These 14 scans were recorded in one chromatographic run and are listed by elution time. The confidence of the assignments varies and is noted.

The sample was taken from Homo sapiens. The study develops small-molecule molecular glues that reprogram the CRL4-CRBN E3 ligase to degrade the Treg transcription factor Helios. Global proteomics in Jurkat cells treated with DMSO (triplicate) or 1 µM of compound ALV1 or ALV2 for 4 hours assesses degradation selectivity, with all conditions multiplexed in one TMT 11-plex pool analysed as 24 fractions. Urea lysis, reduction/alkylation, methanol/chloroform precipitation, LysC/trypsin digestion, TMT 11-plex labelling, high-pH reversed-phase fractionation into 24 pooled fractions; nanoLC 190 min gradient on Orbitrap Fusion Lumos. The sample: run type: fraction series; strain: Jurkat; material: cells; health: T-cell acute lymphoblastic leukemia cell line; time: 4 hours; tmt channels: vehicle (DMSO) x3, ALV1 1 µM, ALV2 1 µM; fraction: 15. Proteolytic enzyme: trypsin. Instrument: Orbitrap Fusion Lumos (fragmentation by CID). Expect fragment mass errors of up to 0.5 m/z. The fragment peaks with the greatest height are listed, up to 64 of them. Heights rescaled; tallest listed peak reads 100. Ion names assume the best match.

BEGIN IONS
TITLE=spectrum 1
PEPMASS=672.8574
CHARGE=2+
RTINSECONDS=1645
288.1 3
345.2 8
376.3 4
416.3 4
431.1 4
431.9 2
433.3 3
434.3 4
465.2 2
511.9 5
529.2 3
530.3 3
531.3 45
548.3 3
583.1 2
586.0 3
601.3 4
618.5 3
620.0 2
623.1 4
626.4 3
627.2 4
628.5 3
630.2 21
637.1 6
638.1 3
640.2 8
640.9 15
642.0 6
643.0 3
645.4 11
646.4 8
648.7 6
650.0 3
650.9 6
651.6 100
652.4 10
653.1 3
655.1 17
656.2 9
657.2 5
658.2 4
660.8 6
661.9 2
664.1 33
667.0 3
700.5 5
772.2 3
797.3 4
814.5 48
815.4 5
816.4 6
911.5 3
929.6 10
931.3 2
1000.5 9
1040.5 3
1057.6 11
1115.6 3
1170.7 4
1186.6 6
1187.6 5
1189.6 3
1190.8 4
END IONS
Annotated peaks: 288.1 [y2 +LR], 700.5 [y6], 814.5 [y7 +N], 1000.5 [y9 +AN[Deamidated]], 345.2 [b1 +[TMT6plex]-D], 531.3 [b3 +AN[Deamidated]], 645.4 [b4 +N], 816.4 [b6 +GN], 1057.6 [b8 +LQ], 1170.7 [b9 +L], 626.4 [y5-NH3], 1040.5 [b8-NH3], 929.6 [y8 or b7], 664.1 [prec-H2O++], 815.4 [y7 isotope]
Possible identities:
1. [TMT6plex]-DAN[Deamidated]NGNLQLR [0.75]
2. [TMT6plex]-DANN[Deamidated]GNLQLR [0.20]
Too few site-determining ions to place the modification firmly.

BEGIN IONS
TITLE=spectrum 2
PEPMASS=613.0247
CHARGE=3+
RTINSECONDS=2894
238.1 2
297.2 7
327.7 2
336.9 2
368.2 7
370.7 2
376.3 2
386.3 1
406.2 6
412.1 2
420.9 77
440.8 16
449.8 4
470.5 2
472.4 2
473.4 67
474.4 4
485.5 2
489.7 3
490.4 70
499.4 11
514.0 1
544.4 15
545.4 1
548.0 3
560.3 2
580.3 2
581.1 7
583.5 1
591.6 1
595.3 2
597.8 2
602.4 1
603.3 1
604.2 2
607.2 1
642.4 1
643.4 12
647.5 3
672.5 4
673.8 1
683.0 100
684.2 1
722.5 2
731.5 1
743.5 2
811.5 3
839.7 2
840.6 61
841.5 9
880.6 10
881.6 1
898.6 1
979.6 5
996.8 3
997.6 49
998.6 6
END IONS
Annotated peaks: 473.4 [y2 +PK[TMT6plex]], 544.4 [y3 +A], 672.5 [y4 +Q], 336.9 [y4++], 840.6 [y6 +PA], 420.9 [y6++], 597.8 [y10++], 643.4 [b5], 811.5 [b7 +PA], 406.2 [b7++], 898.6 [b8 +S], 449.8 [b8++], 997.6 [b9 +V], 499.4 [b9++], 548.0 [b10++ +P], 647.5 [b12++ +AQ], 683.0 [b13++ +A], 880.6 [b8-H2O], 440.8 [b8-H2O++], 979.6 [b9-H2O], 490.4 [b9-H2O++], 474.4 [y2 isotope], 545.4 [y3 isotope], 841.5 [y6 isotope], 881.6 [b8-H2O isotope], 998.6 [b9 isotope]
Possible identities:
1. [TMT6plex]-AQ[Deamidated]AAAPASVPAQAPK[TMT6plex] [0.90]
Modified residues: a TMT 6/10/11-plex tag on the N-terminus, deamidation on Q2 and a TMT 6/10/11-plex tag on K15
Mass error: +0.6 ppm
Order taken from the database: A1-A5, P6-A7, P14-K15

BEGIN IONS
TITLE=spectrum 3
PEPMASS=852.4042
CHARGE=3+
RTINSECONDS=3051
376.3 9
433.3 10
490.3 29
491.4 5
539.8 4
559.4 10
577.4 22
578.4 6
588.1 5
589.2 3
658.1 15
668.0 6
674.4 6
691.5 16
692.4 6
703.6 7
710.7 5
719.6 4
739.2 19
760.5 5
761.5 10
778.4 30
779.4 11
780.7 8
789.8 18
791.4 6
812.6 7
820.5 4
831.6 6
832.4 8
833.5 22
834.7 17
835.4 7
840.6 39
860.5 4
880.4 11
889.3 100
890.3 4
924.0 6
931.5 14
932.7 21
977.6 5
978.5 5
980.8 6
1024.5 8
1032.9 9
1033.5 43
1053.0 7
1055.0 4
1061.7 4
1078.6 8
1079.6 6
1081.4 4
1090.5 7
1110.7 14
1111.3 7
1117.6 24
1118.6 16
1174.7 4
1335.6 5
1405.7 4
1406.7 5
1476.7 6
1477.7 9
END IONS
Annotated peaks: 376.3 [y1 +K[TMT6plex]], 433.3 [y2 +G], 490.3 [y3 +G], 577.4 [y4 +S], 691.5 [y5 +N], 778.4 [y6 +S], 977.6 [y8 +QA], 1078.6 [y9 +T], 539.8 [y9++], 719.6 [y13++], 812.6 [y14++ +W], 1335.6 [b10], 1406.7 [b11 +A], 1477.7 [b12 +A], 739.2 [b12++], 789.8 [b13++ +T], 889.3 [b15++ +QA], 1033.5 [b18++ +SNS], 559.4 [y4-H2O], 674.4 [y5-NH3], 760.5 [y6-H2O], 761.5 [y6-NH3], 832.4 [y7-NH3], 880.4 [b15-H2O++], 924.0 [b16-H2O++], 1024.5 [b18-H2O++], 1053.0 [b19-H2O++], 833.5 [a6], 491.4 [y3 isotope], 578.4 [y4 isotope], 692.4 [y5 isotope], 779.4 [y6 isotope], 1079.6 [y9 isotope]
Possible identities:
1. [TMT6plex]-NDN[Deamidated]GTEAWGC[Carbamidomethyl]AATQASNSGGK[TMT6plex] [0.40]
2. [TMT6plex]-NDNGTEAWGC[Carbamidomethyl]AATQASNSGGK[TMT6plex] at M+1 [0.35]
3. [TMT6plex]-N[Deamidated]DNGTEAWGC[Carbamidomethyl]AATQASNSGGK[TMT6plex] [0.15]
4. other [0.10]
Deamidation and a 13C precursor both add about 1 Da.

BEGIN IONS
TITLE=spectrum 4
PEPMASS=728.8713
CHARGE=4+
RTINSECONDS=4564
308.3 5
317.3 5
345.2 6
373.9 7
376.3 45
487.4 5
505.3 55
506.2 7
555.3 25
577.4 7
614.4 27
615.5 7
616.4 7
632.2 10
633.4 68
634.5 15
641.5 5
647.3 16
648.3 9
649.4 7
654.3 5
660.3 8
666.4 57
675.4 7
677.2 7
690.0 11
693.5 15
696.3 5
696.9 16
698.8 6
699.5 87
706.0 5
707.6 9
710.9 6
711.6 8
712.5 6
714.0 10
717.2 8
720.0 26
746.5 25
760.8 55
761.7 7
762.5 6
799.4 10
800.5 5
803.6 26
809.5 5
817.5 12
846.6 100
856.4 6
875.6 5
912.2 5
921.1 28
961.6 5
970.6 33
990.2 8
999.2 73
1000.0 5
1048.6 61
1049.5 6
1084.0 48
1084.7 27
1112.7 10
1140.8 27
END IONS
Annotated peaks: 376.3 [y1 +K[TMT6plex]], 505.3 [y2 +E], 633.4 [y3 +Q], 317.3 [y3++], 746.5 [y4 +I], 373.9 [y4++], 817.5 [y5 +A], 799.4 [b11++], 856.4 [b12++ +N], 921.1 [b13++ +E], 614.4 [b13+++], 970.6 [b14++ +V], 647.3 [b14+++], 999.2 [b15++ +G], 666.4 [b15+++], 1048.6 [b16++ +V], 699.5 [b16+++], 1084.0 [b17++ +A], 1140.8 [b18++ +I], 760.8 [b18+++], 803.6 [b19+++ +Q], 846.6 [b20+++ +E], 616.4 [y3-NH3], 577.4 [b3-H2O], 961.6 [b14-H2O++], 990.2 [b15-H2O++], 506.2 [y2 isotope], 634.5 [y3 isotope]
Possible identities:
1. [TMT6plex]-HIDC[Carbamidomethyl]AHVYQN[Deamidated]ENEVGVAIQEK[TMT6plex] [0.60]
2. [TMT6plex]-HIDC[Carbamidomethyl]AHVYQNEN[Deamidated]EVGVAIQEK[TMT6plex] [0.30]
3. [TMT6plex]-HIDC[Carbamidomethyl]AHVYQ[Deamidated]NENEVGVAIQEK[TMT6plex] [0.05]
Too few site-determining ions to place the modification firmly.

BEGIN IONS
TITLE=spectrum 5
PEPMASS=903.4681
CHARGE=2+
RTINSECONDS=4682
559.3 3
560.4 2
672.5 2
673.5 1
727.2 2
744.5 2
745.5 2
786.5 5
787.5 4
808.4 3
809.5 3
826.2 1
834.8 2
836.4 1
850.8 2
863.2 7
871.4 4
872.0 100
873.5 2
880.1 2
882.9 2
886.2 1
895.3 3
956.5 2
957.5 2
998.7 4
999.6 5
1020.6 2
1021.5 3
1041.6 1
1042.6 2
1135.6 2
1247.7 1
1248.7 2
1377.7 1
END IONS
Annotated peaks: 808.4 [y7], 1020.6 [y9 +PN[Deamidated]], 559.3 [b3 +[TMT6plex]-SLE], 672.5 [b4 +L], 786.5 [b5 +N], 998.7 [b7 +PN[Deamidated]], 673.5 [b4 isotope]
Possible identities:
1. [TMT6plex]-SLELNPN[Deamidated]NSTAM[Oxidation]LR [0.60]
2. other [0.40]

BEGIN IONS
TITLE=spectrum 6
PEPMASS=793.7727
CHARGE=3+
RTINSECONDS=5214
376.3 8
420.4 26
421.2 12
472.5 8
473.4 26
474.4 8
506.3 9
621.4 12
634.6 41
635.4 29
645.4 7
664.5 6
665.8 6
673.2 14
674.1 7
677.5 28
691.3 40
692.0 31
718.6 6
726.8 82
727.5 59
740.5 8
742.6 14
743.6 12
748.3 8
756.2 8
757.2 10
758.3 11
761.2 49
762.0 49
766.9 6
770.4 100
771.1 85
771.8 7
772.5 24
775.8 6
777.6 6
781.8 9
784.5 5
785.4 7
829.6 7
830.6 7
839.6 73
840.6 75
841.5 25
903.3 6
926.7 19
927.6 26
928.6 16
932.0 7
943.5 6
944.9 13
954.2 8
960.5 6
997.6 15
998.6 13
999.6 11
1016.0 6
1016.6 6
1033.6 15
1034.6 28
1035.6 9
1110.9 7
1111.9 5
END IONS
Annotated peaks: 376.3 [y1 +K[TMT6plex]], 473.4 [y2 +P], 645.4 [y4 +AT], 742.6 [y5 +P], 839.6 [y6 +P], 420.4 [y6++], 926.7 [y7 +S], 997.6 [y8 +A], 673.2 [y11++ +PHL], 1033.6 [b8], 634.6 [b10++ +PH], 691.3 [b11++ +L], 726.8 [b12++ +A], 770.4 [b13++ +S], 761.2 [b13-H2O++], 474.4 [y2 isotope]
Possible identities:
1. [TMT6plex]-TEAAC[Carbamidomethyl]LSAPHLASPPATPK[TMT6plex] at M+2 [0.99]
Modified residues: a TMT 6/10/11-plex tag on the N-terminus, carbamidomethylation on C5 and a TMT 6/10/11-plex tag on K19
Order taken from the database: T1-A8, P9-H10, A16-T17

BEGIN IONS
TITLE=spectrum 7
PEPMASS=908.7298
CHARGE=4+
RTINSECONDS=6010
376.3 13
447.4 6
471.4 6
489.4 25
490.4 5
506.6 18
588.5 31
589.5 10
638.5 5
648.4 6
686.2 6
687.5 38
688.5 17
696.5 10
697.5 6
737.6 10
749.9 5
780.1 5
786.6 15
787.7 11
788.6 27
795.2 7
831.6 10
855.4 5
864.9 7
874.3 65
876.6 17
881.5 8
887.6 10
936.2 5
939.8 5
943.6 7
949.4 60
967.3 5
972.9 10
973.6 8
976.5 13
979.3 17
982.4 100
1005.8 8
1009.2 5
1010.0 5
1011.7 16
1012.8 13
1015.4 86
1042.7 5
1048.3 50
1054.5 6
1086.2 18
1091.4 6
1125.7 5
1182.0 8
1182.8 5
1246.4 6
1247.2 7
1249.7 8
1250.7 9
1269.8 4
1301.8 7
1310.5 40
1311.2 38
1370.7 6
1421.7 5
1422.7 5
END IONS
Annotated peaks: 376.3 [y1 +K[TMT6plex]], 489.4 [y2 +L], 588.5 [y3 +V], 687.5 [y4 +V], 786.6 [y5 +V], 1011.7 [y7 +PQ], 506.6 [y7++], 1370.7 [y20++], 696.5 [b4], 1249.7 [b9], 1421.7 [b11 +GD], 780.1 [b12++ +H], 1310.5 [b19++], 1422.7 [b21++ +PQ], 490.4 [y2 isotope], 589.5 [y3 isotope], 688.5 [y4 isotope], 697.5 [b4 isotope], 1012.8 [y7 isotope]
Possible identities:
1. [TMT6plex]-IQPQPPDEDGDHSDK[TMT6plex]EDEQPQVVVLK[TMT6plex] at M+2 [0.95]
Modified residues: a TMT 6/10/11-plex tag on the N-terminus, a TMT 6/10/11-plex tag on K15 and a TMT 6/10/11-plex tag on K26
Order taken from the database: I1-Q4, D7-D9, G10-D11, S13-Q19, P20-Q21

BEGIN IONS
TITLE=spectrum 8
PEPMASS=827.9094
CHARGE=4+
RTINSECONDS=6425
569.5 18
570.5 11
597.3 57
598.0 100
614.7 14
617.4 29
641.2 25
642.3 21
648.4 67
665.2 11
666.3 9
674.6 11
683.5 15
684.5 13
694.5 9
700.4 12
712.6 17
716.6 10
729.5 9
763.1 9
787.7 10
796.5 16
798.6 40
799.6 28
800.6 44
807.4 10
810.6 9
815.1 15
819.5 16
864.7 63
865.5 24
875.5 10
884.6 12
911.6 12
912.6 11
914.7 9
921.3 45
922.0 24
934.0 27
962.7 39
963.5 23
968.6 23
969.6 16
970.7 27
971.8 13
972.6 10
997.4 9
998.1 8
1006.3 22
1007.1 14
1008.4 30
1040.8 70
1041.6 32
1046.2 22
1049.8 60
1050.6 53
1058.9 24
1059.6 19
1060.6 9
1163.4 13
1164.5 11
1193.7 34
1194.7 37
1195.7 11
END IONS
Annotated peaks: 569.5 [y5], 683.5 [y6 +N], 798.6 [y7 +D], 911.6 [y8 +L], 968.6 [y9 +G], 1193.7 [y11 +PQ], 884.6 [y17++], 864.7 [b14++], 921.3 [b15++ +I], 962.7 [b16-H2O++], 969.6 [y9 isotope]
Possible identities:
1. [TMT6plex]-QPPGTQQSHSS[Phospho]PGEITSSPQGLDNPALLR [0.45]
2. [TMT6plex]-QPPGT[Phospho]QQSHSSPGEITSSPQGLDNPALLR [0.15]
3. [TMT6plex]-QPPGTQQS[Phospho]HSSPGEITSSPQGLDNPALLR [0.10]
4. [TMT6plex]-QPPGTQQSHS[Phospho]SPGEITSSPQGLDNPALLR [0.10]
5. other [0.20]
Too few site-determining ions to place the modification firmly.

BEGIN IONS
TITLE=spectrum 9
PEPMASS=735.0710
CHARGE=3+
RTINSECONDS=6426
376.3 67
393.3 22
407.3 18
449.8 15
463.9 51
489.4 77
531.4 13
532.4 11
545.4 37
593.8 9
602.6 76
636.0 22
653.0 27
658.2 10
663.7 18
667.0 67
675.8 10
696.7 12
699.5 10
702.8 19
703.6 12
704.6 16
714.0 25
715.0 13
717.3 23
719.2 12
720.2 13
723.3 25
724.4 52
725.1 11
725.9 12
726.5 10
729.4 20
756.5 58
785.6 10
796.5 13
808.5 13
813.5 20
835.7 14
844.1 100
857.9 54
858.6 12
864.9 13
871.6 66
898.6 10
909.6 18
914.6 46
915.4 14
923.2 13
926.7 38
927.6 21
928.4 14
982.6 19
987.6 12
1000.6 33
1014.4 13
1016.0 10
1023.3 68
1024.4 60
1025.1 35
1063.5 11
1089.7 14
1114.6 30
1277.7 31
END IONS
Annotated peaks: 376.3 [y1 +K[TMT6plex]], 489.4 [y2 +I], 756.5 [y5 +N[Ammonia-loss]GI], 871.6 [y6 +D], 1000.6 [y7 +E], 1114.6 [y8 +N], 1277.7 [y9 +Y], 813.5 [b5], 407.3 [b5++], 926.7 [b6 +I], 463.9 [b6++], 1089.7 [b7 +Y], 545.4 [b7++], 667.0 [b9++ +NE], 724.4 [b10++ +D], 857.9 [b13++ +N[Ammonia-loss]GI], 914.6 [b14++ +I], 982.6 [y7-H2O], 796.5 [b5-NH3], 658.2 [b9-H2O++], 785.6 [a5], 898.6 [a6], 602.6 [b8++ or y3], 909.6 [y14++ or b6-NH3], 729.4 [prec-H2O+++], 927.6 [b6 isotope]
Possible identities:
1. [TMT6plex]-RGPC[Carbamidomethyl]IIYNEDN[Ammonia-loss]GIIK[TMT6plex] [0.70]
2. other [0.30]

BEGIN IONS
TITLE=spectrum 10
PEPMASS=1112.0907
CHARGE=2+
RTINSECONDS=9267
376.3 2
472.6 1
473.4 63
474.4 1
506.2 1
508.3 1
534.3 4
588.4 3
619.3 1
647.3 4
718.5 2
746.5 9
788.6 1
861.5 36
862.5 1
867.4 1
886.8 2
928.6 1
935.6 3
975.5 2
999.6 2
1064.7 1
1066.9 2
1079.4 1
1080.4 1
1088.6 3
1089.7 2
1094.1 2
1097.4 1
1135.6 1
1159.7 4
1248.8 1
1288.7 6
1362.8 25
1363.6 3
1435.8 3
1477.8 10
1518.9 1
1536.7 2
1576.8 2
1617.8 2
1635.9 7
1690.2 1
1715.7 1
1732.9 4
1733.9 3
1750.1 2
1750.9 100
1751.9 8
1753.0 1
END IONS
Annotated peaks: 376.3 [y1 +K[TMT6plex]], 473.4 [y2 +P], 588.4 [y3 +D], 935.6 [y6 +FTV], 1362.8 [y10], 1477.8 [y11 +N[Deamidated]], 1576.8 [y12 +V], 534.3 [b3 +[TMT6plex]-SGC[Carbamidomethyl]], 647.3 [b4 +I], 746.5 [b5 +V], 861.5 [b6 +N[Deamidated]], 975.5 [b7 +N], 1088.6 [b8 +L], 1159.7 [b9 +A], 1288.7 [b10 +E], 1435.8 [b11 +F], 1536.7 [b12 +T], 1635.9 [b13 +V], 1750.9 [b14 +D], 1732.9 [b14-H2O], 474.4 [y2 isotope], 862.5 [b6 isotope], 1089.7 [b8 isotope], 1363.6 [y10 isotope], 1751.9 [b14 isotope]
Possible identities:
1. [TMT6plex]-SGC[Carbamidomethyl]IVN[Deamidated]NLAEFTVDPK[TMT6plex] [0.95]
Modified residues: a TMT 6/10/11-plex tag on the N-terminus, carbamidomethylation on C3, deamidation on N6 and a TMT 6/10/11-plex tag on K16
Mass error: +0.4 ppm
Order taken from the database: S1-C3

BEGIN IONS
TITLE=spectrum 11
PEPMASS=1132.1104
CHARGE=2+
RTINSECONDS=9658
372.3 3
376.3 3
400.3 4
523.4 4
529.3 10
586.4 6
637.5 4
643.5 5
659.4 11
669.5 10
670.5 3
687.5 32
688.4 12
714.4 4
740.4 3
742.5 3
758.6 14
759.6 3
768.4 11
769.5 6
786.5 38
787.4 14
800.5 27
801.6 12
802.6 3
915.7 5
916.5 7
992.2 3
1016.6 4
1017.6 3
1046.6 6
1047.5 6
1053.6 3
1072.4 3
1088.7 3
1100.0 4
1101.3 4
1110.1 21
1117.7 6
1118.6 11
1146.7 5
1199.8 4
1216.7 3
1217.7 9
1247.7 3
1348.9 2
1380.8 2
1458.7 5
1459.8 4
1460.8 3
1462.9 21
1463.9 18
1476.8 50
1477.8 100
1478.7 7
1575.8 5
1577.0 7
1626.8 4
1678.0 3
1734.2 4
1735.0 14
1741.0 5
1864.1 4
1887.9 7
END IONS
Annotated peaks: 376.3 [y1 +K[TMT6plex]], 523.4 [y2 +F], 637.5 [y3 +N], 800.5 [y4 +Y], 915.7 [y5 +D], 1016.6 [y6 +T], 1216.7 [y8 +VT], 1476.8 [y10 +PY], 1575.8 [y11 +V], 400.3 [b2 +[TMT6plex]-GI], 529.3 [b3 +E], 586.4 [b4 +G], 687.5 [b5 +T], 786.5 [b6 +V], 1046.6 [b8 +PY], 1462.9 [b12], 1458.7 [y10-H2O], 669.5 [b5-H2O], 768.4 [b6-H2O], 372.3 [a2], 659.4 [a5], 758.6 [a6], 670.5 [b5-H2O isotope], 688.4 [b5 isotope], 787.4 [b6 isotope], 801.6 [y4 isotope], 1017.6 [y6 isotope], 1463.9 [b12 isotope]
Possible identities:
1. [TMT6plex]-GIEGTVPYVTTDYNFK[TMT6plex] at M+1 [0.75]
2. [TMT6plex]-GIEGTVPYVTTDYN[Deamidated]FK[TMT6plex] [0.25]
Deamidation and a 13C precursor both add about 1 Da.

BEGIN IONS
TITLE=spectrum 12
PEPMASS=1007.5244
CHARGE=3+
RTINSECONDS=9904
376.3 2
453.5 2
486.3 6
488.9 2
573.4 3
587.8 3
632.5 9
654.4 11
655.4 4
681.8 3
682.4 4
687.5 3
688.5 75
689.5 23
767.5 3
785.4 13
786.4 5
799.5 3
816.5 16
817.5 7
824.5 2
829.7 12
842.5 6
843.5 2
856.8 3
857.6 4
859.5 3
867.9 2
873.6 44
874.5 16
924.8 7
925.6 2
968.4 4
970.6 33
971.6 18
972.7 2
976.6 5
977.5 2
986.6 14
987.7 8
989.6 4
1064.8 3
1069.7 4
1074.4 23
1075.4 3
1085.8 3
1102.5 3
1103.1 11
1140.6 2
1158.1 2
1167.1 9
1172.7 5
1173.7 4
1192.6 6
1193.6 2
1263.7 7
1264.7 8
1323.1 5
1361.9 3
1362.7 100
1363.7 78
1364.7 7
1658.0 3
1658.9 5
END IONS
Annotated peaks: 376.3 [y1 +K[TMT6plex]], 688.5 [y4 +PQS], 816.5 [y5 +Q], 873.6 [y6 +G], 986.6 [y7 +L], 1085.8 [y8 +V], 1172.7 [y9 +S], 1658.0 [y14], 829.7 [y14++], 976.6 [b7], 1192.6 [b9 +SE], 1263.7 [b10 +A], 632.5 [b10++], 1362.7 [b11 +V], 867.9 [b15++], 1074.4 [b19++], 573.4 [y3-H2O], 799.5 [y5-NH3], 689.5 [y4 isotope], 817.5 [y5 isotope], 874.5 [y6 isotope], 977.5 [b7 isotope], 987.7 [y7 isotope], 1173.7 [y9 isotope], 1193.6 [b9 isotope], 1363.7 [b11 isotope]
Possible identities:
1. [TMT6plex]-AEAM[Oxidation]QEASEAVPSGMLSVLGQPQSK[TMT6plex] at M+1 [0.85]
2. other [0.15]
Modified residues: a TMT 6/10/11-plex tag on the N-terminus, oxidation on M4 and a TMT 6/10/11-plex tag on K25
Order taken from the database: A1-A7, S8-E9, P12-M15, P22-S24

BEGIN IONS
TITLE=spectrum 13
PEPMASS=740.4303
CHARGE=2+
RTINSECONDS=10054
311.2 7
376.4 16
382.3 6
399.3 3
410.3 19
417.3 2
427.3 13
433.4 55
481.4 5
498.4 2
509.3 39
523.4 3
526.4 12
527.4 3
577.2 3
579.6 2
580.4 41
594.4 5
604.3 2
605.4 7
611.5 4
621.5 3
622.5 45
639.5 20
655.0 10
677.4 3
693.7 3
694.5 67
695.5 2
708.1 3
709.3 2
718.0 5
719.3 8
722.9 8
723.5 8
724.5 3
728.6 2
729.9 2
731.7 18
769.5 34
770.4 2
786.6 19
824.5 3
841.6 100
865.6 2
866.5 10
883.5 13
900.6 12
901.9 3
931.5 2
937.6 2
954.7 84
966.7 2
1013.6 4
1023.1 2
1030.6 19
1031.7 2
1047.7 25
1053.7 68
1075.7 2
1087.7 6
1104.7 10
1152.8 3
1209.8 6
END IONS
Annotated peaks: 376.4 [y1 +K[TMT6plex]], 433.4 [y2 +G], 580.4 [y3 +F], 694.5 [y4 +N], 841.6 [y5 +F], 954.7 [y6 +L], 1053.7 [y7 +V], 1152.8 [y8 +V], 1209.8 [y9 +G], 605.4 [y9++], 655.0 [y10++ +V], 427.3 [b5], 526.4 [b6 +V], 639.5 [b7 +L], 786.6 [b8 +F], 900.6 [b9 +N], 1047.7 [b10 +F], 1104.7 [b11 +G], 677.4 [y4-NH3], 824.5 [y5-NH3], 937.6 [y6-NH3], 311.2 [b4-NH3], 410.3 [b5-NH3], 509.3 [b6-NH3], 621.5 [b7-H2O], 622.5 [b7-NH3], 769.5 [b8-NH3], 883.5 [b9-NH3], 1030.6 [b10-NH3], 1087.7 [b11-NH3], 399.3 [a5], 498.4 [a6], 611.5 [a7], 731.7 [prec-H2O++], 695.5 [y4 isotope], 770.4 [b8-NH3 isotope], 1031.7 [b10-NH3 isotope]
Possible identities:
1. GNVGVVLFNFGK[TMT6plex] [0.99]
Modified residues: a TMT 6/10/11-plex tag on K12
Mass error: +0.8 ppm
Order taken from the database: G1-N2

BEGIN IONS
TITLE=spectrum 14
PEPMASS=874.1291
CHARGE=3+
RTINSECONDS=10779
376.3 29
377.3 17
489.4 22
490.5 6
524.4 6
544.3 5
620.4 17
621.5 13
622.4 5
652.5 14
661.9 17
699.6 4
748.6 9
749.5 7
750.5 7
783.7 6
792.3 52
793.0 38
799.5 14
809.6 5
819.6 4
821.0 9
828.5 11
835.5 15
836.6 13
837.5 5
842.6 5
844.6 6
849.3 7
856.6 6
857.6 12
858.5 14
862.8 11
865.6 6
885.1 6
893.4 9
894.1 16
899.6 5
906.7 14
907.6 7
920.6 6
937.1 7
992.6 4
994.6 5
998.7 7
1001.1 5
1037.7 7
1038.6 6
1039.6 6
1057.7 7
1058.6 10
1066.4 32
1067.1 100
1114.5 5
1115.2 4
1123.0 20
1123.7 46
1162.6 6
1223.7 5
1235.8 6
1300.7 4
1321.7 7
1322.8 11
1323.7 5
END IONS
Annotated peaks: 376.3 [y1 +K[TMT6plex]], 489.4 [y2 +L], 620.4 [y3 +M], 748.6 [y4 +Q], 835.5 [y5 +S], 906.7 [y6 +A], 1037.7 [y7 +M], 544.3 [b3 +[TMT6plex]-SVQ], 1223.7 [b9], 1322.8 [b10 +V], 661.9 [b10++], 792.3 [b12++ +NF], 893.4 [b14++ +MA], 937.1 [b15++ +S], 1001.1 [b16++ +Q], 1066.4 [b17++ +M], 1123.0 [b18++ +L], 490.5 [y2 isotope], 907.6 [y6 isotope], 1323.7 [b10 isotope]
Possible identities:
1. [TMT6plex]-SVQATYN[Deamidated]TQVNFMASQMLK[TMT6plex] [0.80]
2. other [0.20]